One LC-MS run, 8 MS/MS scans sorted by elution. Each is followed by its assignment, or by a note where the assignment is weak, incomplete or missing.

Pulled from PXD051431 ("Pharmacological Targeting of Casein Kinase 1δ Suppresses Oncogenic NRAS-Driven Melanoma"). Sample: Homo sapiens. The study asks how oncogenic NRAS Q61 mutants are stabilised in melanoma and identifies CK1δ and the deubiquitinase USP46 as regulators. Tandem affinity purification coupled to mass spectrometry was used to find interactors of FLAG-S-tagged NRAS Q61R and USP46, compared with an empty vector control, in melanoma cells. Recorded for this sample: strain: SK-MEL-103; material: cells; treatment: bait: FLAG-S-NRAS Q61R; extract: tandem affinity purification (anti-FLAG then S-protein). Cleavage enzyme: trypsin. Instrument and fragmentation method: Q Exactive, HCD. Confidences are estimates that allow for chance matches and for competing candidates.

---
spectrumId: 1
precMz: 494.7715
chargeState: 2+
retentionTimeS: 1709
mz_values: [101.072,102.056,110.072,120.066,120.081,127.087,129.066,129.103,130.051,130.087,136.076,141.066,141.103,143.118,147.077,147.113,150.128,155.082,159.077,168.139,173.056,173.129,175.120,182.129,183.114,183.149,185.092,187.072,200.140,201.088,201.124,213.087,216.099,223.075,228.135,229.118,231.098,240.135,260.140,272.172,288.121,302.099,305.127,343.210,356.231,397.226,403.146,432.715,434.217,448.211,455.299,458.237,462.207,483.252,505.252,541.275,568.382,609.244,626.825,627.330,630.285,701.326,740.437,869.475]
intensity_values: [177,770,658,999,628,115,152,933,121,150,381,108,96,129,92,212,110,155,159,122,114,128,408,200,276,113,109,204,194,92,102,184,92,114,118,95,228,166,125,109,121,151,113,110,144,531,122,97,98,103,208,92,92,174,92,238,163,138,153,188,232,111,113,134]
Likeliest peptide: KQVVIDGET
Est. probability: 99%
Precursor mass error: +4.8 ppm
Explained intensity: 27%
Bond coverage: 5 of 8
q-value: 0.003
Neutral mass: 987.528 Da
Peak assignments:
120.066: y(1)
356.231: b(3)
455.299: b(4)
568.382: b(5)
740.437: b(7)
869.475: b(8)
102.056: y(1)-H2O
231.098: y(2)-H2O
288.121: y(3)-H2O
403.146: y(4)-H2O
240.135: b(2)-NH3
302.099: int DGE
101.072: Q immonium

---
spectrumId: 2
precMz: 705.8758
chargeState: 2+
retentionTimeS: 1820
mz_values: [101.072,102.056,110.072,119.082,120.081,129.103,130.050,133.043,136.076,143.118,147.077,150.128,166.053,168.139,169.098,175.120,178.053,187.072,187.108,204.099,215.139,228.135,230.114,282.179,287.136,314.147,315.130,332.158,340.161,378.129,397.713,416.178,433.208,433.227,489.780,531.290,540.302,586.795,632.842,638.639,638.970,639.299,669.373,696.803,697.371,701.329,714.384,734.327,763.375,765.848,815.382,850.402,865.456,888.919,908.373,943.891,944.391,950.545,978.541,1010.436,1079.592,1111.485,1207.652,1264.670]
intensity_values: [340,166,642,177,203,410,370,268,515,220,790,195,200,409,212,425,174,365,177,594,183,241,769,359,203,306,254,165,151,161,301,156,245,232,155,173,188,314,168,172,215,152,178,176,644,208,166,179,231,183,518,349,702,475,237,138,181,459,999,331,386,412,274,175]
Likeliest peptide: SPRPTSAPAITQGQ
Est. probability: 99%
Precursor mass error: +7.6 ppm
Explained intensity: 46%
Bond coverage: 7 of 13
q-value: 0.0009
Neutral mass: 1409.737 Da
Peak assignments:
147.077: y(1)
204.099: y(2)
332.158: y(3)
433.208: y(4)
714.384: y(7)
697.371: b(7)
397.713: b(8)++
865.456: b(9)
433.227: b(9)++
978.541: b(10)
489.780: b(10)++
1079.592: b(11)
540.302: b(11)++
1207.652: b(12)
1264.670: b(13)
632.842: b(13)++
130.050: y(1)-NH3
187.072: y(2)-NH3
314.147: y(3)-H2O
315.130: y(3)-NH3
416.178: y(4)-NH3
531.290: b(11)-H2O++
669.373: a(7)
950.545: a(10)
287.136: int TQG
101.072: Q immonium

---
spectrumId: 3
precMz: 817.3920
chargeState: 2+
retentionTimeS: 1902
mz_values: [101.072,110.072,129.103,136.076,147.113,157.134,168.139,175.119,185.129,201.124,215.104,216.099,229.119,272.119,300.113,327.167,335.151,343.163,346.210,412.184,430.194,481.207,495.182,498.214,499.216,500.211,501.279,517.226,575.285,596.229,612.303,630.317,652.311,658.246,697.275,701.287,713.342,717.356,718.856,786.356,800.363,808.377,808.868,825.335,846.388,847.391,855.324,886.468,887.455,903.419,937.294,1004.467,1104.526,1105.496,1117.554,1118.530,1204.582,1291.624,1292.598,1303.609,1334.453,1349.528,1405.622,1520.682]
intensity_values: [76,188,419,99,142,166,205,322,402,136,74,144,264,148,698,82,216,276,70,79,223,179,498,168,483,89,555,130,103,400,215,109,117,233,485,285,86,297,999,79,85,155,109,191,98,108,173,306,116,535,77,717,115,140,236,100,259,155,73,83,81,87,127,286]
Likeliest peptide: none found
Neutral mass: 1632.769 Da

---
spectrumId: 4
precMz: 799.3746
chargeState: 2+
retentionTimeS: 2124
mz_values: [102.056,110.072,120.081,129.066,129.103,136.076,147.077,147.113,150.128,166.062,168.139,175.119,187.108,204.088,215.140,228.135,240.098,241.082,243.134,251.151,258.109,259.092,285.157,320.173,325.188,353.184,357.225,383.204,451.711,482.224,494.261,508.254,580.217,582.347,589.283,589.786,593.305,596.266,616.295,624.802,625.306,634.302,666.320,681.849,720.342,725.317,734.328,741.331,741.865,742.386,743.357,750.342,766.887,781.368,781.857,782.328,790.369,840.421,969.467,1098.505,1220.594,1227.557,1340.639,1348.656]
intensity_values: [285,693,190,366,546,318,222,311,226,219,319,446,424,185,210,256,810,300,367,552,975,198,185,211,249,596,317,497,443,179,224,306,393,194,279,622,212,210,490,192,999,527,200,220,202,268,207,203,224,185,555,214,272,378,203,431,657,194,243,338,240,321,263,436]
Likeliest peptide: EQLEEEEEAKHNL
Est. probability: 99%
Precursor mass error: +4.9 ppm
Explained intensity: 32%
Bond coverage: 7 of 12
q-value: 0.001
Neutral mass: 1596.735 Da
Peak assignments:
383.204: y(3)
582.347: y(5)
840.421: y(7)
969.467: y(8)
1098.505: y(9)
1227.557: y(10)
1340.639: y(11)
258.109: b(2)
228.135: y(2)-H2O
240.098: b(2)-H2O
241.082: b(2)-NH3
353.184: b(3)-H2O
482.224: b(4)-H2O
725.317: b(12)-NH3++
102.056: a(1)
790.369: prec-H2O++
110.072: H immonium

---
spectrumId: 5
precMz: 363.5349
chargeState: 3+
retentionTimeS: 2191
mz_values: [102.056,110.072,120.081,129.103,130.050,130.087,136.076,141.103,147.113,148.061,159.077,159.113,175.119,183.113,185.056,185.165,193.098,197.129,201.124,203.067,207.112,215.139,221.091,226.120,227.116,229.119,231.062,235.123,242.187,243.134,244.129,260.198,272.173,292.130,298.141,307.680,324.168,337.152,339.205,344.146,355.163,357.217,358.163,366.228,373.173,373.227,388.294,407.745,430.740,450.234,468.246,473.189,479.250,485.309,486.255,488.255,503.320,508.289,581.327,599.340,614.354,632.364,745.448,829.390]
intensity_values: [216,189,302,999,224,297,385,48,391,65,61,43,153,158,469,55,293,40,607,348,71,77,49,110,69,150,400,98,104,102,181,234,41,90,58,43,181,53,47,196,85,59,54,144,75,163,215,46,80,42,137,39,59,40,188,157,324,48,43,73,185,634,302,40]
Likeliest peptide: IDDLEDKLK
Est. probability: 99%
Precursor mass error: +6.2 ppm
Explained intensity: 54%
Bond coverage: 8 of 8
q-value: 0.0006
Neutral mass: 1087.583 Da
Peak assignments:
147.113: y(1)
260.198: y(2)
388.294: y(3)
503.320: y(4)
632.364: y(5)
745.448: y(6)
373.227: y(6)++
430.740: y(7)++
488.255: y(8)++
229.119: b(2)
344.146: b(3)
829.390: b(7)
129.103: y(1)-H2O
130.087: y(1)-NH3
242.187: y(2)-H2O
485.309: y(4)-H2O
614.354: y(5)-H2O
307.680: y(5)-H2O++
479.250: y(8)-H2O++
201.124: a(2)
355.163: int EDK-H2O
357.217: int DKL
358.163: int DLE
373.173: int EDK
473.189: int DDLE
486.255: int LEDK
102.056: E immonium

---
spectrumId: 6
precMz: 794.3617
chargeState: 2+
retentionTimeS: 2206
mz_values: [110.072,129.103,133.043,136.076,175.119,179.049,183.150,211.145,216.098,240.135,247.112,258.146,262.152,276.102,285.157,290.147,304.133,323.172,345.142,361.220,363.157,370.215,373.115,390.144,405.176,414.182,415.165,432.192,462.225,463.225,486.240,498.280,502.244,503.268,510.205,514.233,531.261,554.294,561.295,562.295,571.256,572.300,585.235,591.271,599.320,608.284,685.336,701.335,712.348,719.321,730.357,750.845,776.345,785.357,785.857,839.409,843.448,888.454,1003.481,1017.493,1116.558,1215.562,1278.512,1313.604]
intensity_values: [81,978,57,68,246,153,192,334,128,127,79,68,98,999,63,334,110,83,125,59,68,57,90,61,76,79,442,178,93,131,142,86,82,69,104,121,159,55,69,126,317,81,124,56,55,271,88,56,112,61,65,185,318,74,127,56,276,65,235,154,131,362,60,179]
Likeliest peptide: C(+39.99)TKPDC(+57.02)PFTHVSR
Est. probability: 70%
Alternative assignments: none of these (prob. 30%)
Neutral mass: 1586.709 Da
Peak assignments:
175.119: y(1)
262.152: y(2)
361.220: y(3)
498.280: y(4)
843.448: y(7)
1003.481: y(8)
502.244: y(8)++
1215.562: y(10)
608.284: y(10)++
585.235: b(5)
785.357: prec-H2O++
110.072: H immonium
133.043: C(cam) immonium
785.857: prec-H2O++ isotope

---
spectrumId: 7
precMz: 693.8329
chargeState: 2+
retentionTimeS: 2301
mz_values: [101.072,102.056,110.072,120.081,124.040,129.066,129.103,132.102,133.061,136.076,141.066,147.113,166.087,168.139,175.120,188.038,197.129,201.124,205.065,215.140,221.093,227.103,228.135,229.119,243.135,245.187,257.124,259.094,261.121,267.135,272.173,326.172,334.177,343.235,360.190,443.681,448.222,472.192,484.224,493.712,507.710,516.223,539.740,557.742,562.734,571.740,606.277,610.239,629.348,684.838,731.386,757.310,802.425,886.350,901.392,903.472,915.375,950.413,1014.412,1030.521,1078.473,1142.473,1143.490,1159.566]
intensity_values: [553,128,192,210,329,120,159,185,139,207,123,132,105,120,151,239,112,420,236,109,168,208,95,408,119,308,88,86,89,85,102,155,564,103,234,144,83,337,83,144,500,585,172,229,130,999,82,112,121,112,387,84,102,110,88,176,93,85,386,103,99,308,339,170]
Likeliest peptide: M(+15.99)TSHHFEGAQIL
Est. probability: 99%
Precursor mass error: +8.3 ppm
Explained intensity: 39%
Bond coverage: 7 of 11
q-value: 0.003
Neutral mass: 1385.651 Da
Peak assignments:
132.102: y(1)
245.187: y(2)
610.239: b(5)
757.310: b(6)
886.350: b(7)
443.681: b(7)++
472.192: b(8)++
1014.412: b(9)
507.710: b(9)++
1142.473: b(10)
571.740: b(10)++
950.413: b(9)-CH4SO
1078.473: b(10)-CH4SO
562.734: b(10)-H2O++
221.093: a(2)
257.124: int GAQ
101.072: Q immonium
102.056: E immonium
110.072: H immonium
120.081: F immonium

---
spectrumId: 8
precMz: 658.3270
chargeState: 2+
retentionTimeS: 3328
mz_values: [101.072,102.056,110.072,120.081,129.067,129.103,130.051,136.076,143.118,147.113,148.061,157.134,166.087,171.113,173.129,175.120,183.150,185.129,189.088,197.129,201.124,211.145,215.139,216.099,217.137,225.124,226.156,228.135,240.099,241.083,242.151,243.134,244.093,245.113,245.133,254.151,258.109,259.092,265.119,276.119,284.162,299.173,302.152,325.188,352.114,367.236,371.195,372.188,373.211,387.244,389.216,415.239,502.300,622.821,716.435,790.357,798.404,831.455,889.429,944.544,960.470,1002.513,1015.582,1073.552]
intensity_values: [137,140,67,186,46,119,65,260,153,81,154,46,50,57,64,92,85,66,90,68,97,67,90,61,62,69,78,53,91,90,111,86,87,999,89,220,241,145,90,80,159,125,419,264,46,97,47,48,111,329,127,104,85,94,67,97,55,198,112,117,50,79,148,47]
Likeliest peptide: IGQLEEQLEQE
Est. probability: 85%
Alternative assignments: none of these (prob. 15%)
Precursor mass error: +6.9 ppm
Explained intensity: 17%
Bond coverage: 5 of 10
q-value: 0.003
Neutral mass: 1314.639 Da
Peak assignments:
148.061: y(1)
276.119: y(2)
171.113: b(2)
299.173: b(3)
798.404: b(7)
130.051: y(1)-H2O
258.109: y(2)-H2O
259.092: y(2)-NH3
143.118: a(2)
101.072: Q immonium
102.056: E immonium